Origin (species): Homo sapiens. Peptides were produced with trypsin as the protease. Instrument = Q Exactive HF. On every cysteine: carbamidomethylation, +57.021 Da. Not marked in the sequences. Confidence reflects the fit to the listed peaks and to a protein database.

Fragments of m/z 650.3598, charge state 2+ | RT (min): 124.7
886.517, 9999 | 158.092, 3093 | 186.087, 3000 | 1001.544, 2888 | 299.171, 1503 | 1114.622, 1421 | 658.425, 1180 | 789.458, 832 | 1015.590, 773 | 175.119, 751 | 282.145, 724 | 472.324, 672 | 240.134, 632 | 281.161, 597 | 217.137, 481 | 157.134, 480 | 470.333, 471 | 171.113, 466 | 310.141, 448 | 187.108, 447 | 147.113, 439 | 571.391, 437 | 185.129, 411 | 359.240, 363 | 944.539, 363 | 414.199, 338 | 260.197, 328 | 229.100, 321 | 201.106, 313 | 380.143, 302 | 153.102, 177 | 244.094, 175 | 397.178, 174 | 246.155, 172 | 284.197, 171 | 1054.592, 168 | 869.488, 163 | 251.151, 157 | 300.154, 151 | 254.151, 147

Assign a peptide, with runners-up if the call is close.
- NALDPMSVLLAR (confidence 99%)

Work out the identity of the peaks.
157.134 (AL-28 internal), 158.092 (a2), 175.119 (y1), 185.129 (AL internal), 186.087 (b2), 187.108 (SV internal), 201.106 (PM-28 internal), 229.100 (PM internal), 246.155 (y2), 281.161 (b3-18), 282.145 (b3-17), 299.171 (b3), 300.154 (ALD internal), 359.240 (y3), 414.199 (b4), 472.324 (y4), 571.391 (y5), 658.425 (y6), 789.458 (y7), 869.488 (y8-17), 886.517 (y8), 1001.544 (y9), 1114.622 (y10)